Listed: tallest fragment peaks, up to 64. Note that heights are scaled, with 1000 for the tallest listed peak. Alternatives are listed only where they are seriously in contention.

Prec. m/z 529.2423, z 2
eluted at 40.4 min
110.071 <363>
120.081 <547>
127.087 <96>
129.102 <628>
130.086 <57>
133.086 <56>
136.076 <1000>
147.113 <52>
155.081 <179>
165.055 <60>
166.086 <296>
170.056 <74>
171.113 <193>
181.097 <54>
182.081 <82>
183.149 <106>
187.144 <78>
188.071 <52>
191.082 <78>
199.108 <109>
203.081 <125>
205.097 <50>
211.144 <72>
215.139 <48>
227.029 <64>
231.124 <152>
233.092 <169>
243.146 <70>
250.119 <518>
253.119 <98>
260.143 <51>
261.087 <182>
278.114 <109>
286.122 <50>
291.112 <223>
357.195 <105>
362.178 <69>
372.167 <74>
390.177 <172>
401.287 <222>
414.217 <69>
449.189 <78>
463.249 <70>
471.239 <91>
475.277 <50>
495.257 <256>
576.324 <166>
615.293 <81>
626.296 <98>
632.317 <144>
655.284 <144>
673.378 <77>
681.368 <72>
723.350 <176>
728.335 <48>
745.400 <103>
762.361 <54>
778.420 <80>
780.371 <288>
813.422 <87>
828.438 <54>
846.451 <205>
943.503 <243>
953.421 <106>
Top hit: NYGPMKGGSF [99%]
PTMs: none
Chemical formula: C47H68N12O14S
Calculated monoisotopic mass: 1056.4699 Da
Intensity explained: 42%
Bond coverage: 6 of 9
Neutral mass: 1056.470 Da
Ion assignments: 166.086 = y1, 253.119 = y2, 495.257 = y5, 626.296 = y6, 723.350 = y7, 362.178 = y7++, 780.371 = y8, 278.114 = b2, 762.361 = y8-H2O, 261.087 = b2-NH3, 250.119 = a2, 243.146 = internal KGG, 286.122 = internal GPM, 357.195 = internal PMK, 414.217 = internal GPMK, 471.239 = internal PMKGG, 120.081 = imm F, 136.076 = imm Y
Likely interfering peptide: LPTINKHSF, 2+, precursor 528.80. Ions: 211.144 = b2, 390.177 = y3, 632.317 = y5, 745.400 = y6, 846.451 = y7, 943.503 = y8

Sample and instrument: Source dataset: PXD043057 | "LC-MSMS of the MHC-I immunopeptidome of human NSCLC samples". The biological material was derived from Homo sapiens. A protease was not used on the sample before the peptides were measured. Run on orbitrap.